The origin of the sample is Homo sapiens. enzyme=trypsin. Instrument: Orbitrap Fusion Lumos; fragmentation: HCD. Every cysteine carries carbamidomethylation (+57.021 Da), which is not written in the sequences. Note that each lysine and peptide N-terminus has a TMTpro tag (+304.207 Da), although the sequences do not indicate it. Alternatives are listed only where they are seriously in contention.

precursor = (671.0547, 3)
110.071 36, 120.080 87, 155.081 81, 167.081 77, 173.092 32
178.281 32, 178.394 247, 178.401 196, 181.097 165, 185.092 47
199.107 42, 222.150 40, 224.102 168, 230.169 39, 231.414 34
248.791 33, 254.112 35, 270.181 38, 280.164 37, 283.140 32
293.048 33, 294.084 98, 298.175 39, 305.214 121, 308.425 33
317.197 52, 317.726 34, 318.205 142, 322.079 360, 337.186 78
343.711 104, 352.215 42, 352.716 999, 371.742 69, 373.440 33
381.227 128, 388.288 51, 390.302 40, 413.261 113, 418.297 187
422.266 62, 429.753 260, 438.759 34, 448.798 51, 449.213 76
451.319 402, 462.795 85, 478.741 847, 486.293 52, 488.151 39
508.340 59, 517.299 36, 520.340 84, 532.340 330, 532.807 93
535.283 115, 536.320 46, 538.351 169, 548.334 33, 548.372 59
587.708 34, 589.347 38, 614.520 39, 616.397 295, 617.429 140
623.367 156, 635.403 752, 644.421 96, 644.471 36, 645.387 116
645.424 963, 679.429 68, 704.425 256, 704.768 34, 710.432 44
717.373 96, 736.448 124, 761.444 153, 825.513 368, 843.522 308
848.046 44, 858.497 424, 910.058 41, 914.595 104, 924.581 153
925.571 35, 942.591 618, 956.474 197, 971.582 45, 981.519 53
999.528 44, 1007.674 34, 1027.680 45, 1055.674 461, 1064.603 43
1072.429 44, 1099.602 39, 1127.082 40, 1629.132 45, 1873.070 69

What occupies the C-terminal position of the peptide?
K, lysine.

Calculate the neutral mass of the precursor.
Mass (neutral) 2010.142 Da, computed as (m/z − 1.00728) × 3.

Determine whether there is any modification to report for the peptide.
Yes, specifically phosphorylation on S10.

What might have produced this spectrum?
INLPTVLPGS[Phospho]PSK
Assignment confidence: 0.99

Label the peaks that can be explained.
* 155.081 = PG internal
* 167.081 = PS-H2O internal
* 181.097 = PT-H2O internal
* 185.092 = PS internal
* 199.107 = PT internal
* 280.164 = PTV-H2O internal
* 298.175 = PTV internal
* 305.214 = intact tag
* 318.205 = y3^2
* 322.079 = PGS[Phospho] internal
* 352.716 = y4-H3PO4^2
* 381.227 = y5-H3PO4^2
* 390.302 = a1
* 418.297 = b1
* 429.753 = y6-H3PO4^2
* 451.319 = y1
* 478.741 = y6^2
* 486.293 = y7-H3PO4^2
* 520.340 = y2-H2O
* 532.340 = b2
* 535.283 = y7^2
* 538.351 = y2
* 617.429 = a3
* 635.403 = y3
* 645.424 = b3
* 704.425 = y4-H3PO4
* 761.444 = y5-H3PO4
* 825.513 = b5-H2O
* 843.522 = b5
* 858.497 = y6-H3PO4
* 914.595 = a6
* 924.581 = b6-H2O
* 925.571 = b6-NH3
* 942.591 = b6
* 956.474 = y6
* 971.582 = y7-H3PO4
* 1027.680 = a7
* 1055.674 = b7

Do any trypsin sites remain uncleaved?
It has none.

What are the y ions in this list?
y1, y2, y3, y6 and y7.

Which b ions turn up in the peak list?
b1, b2, b3, b5, b6 and b7.

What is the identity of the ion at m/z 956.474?
Peak at m/z 956.474, assigned y6: the last 6 residues (PGSPSK), charge 1+.